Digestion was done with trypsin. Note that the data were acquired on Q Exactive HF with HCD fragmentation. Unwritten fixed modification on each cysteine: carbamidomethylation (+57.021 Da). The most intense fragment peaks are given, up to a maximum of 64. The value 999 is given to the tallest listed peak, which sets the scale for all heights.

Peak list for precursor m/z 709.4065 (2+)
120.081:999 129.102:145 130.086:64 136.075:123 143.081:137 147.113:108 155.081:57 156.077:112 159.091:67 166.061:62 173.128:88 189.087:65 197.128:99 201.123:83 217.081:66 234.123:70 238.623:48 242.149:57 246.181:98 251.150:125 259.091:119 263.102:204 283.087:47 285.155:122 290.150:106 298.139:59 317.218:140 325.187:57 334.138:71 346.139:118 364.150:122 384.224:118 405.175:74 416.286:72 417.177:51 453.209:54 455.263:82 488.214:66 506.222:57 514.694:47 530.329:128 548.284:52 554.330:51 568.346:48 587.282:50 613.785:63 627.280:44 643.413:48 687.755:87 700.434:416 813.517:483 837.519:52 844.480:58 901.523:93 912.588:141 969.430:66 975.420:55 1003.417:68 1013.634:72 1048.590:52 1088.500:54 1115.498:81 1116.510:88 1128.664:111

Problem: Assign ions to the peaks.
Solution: 147.11 (y(1) +K); 246.18 (y(2) +V); 317.22 (y(3) +A); 416.29 (y(4) +V); 530.33 (y(5) +N); 643.41 (y(6) +I); 700.43 (y(7) +G); 813.52 (y(8) +L); 912.59 (y(9) +V); 1013.63 (y(10) +T); 1128.66 (y(11) +D); 143.08 (b(2) +AA); 290.15 (b(3) +F); 405.18 (b(4) +D); 506.22 (b(5) +T); 129.10 (y(1)-H2O); 130.09 (y(1)-NH3); 488.21 (b(5)-H2O); 587.28 (b(6)-H2O); 173.13 (internal TV-CO); 189.09 (internal DT-CO); 201.12 (internal TV); 217.08 (internal DT); 263.10 (internal FD); 285.16 (internal GIN); 334.14 (internal AFD); 346.14 (internal FDT-H2O); 364.15 (internal FDT); 384.22 (internal GINV); 120.08 (immonium F)

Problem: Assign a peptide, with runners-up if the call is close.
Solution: AAFDTVLGINVAVK
Reliability: 0.99

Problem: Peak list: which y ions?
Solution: y1, y2, y3, y4, y5, y6, y7, y8, y9, y10 and y11.

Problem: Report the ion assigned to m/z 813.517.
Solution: m/z 813.517 = y(8); the last 8 residues (LGINVAVK), charge 1+.

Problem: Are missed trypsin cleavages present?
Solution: Missed sites: 0.